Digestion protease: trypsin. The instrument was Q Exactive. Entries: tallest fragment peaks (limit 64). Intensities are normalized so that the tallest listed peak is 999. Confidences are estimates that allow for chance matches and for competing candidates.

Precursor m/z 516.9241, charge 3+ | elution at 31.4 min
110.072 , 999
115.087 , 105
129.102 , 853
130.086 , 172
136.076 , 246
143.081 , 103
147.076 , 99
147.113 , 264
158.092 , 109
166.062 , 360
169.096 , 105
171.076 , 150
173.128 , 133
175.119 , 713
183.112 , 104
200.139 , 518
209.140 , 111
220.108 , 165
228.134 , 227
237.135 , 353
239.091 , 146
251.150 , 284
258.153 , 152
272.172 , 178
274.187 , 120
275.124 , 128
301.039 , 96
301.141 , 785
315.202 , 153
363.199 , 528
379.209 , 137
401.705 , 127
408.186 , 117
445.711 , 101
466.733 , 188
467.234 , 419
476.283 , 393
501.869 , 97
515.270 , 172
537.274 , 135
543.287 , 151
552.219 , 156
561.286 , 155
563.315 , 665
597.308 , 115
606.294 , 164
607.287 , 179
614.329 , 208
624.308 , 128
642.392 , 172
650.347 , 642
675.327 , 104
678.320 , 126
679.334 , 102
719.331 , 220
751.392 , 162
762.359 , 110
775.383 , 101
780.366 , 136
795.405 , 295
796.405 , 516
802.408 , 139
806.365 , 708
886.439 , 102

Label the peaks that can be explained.
m/z 175.119: y1+ +R
m/z 363.199: y3+ +ST
m/z 476.283: y4+ +L
m/z 563.315: y5+ +S
m/z 650.347: y6+ +S
m/z 751.392: y7+ +T
m/z 251.150: b2+ +LH
m/z 379.209: b3+ +Q
m/z 537.274: b5+ +SA
m/z 624.308: b6+ +S
m/z 158.092: y1-NH3+
m/z 258.153: y2-H2O+
m/z 606.294: b6-H2O+
m/z 607.287: b6-NH3+
m/z 780.366: b8-H2O+
m/z 110.072: Imm-H

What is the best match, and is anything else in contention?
{"LHQSASSSTSSLSTR": "near certain"}

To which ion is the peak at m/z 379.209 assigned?
The m/z 379.209 peak is b3+, meaning the first 3 residues (LHQ), charge 1+.

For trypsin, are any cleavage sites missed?
None present.